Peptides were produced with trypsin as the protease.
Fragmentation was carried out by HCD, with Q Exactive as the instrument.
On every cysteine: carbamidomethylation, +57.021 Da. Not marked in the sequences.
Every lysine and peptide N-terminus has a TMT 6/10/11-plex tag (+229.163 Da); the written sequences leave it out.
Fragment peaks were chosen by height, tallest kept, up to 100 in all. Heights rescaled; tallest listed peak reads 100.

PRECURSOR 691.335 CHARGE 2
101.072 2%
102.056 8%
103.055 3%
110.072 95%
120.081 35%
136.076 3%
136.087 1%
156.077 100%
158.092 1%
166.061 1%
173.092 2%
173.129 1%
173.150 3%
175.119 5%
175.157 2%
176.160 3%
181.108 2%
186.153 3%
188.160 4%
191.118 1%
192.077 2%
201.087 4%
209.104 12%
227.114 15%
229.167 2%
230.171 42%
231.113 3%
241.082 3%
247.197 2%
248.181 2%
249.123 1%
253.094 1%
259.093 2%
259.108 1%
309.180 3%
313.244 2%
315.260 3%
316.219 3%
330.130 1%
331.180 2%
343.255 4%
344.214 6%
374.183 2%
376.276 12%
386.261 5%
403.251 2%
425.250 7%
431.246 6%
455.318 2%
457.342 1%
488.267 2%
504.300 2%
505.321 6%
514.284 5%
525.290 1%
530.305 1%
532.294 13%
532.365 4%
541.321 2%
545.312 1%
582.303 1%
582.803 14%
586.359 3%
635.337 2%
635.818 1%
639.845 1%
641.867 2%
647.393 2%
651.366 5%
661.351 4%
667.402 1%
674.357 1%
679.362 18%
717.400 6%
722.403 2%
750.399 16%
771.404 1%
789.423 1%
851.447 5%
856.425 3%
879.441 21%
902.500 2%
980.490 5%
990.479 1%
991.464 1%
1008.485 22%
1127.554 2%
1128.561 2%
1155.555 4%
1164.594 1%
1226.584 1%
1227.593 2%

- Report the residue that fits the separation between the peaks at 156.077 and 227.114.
  The interval measures 71.037 and matches alanine (A), residue mass 71.037.

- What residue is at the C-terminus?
  The residue is histidine (H).

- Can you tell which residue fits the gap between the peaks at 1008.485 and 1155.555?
  The residue mass of phenylalanine (F) is 147.068, which matches the gap of 147.070.

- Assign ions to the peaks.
  156.077,y1
227.114,y2
374.183,y3
344.214,b1
431.246,b2
532.294,b3
679.362,b4
750.399,b5
879.441,b6
1008.485,b7
1155.555,b8
1226.584,b9
209.104,y2-H2O
514.284,b3-H2O
661.351,b4-H2O
990.479,b7-H2O
991.464,b7-NH3
316.219,a1
403.251,a2
504.300,a3
651.366,a4
722.403,a5
851.447,a6
980.490,a7
1127.554,a8
173.092,int(AE-CO)
201.087,int(AE)
231.113,int(TF-H2O)
241.082,int(EE-H2O)
249.123,int(TF)
259.093,int(EE)
330.130,int(AEE)
102.056,immonium E
110.072,immonium H
120.081,immonium F
230.171,whole tag
1128.561,a8 isotope
1227.593,b9 isotope

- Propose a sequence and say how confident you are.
  NSTFAEEFAH (high, 99%)

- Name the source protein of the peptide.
  WASH complex subunit 4 (Washc4, Q3UMB9), residues 281 to 290.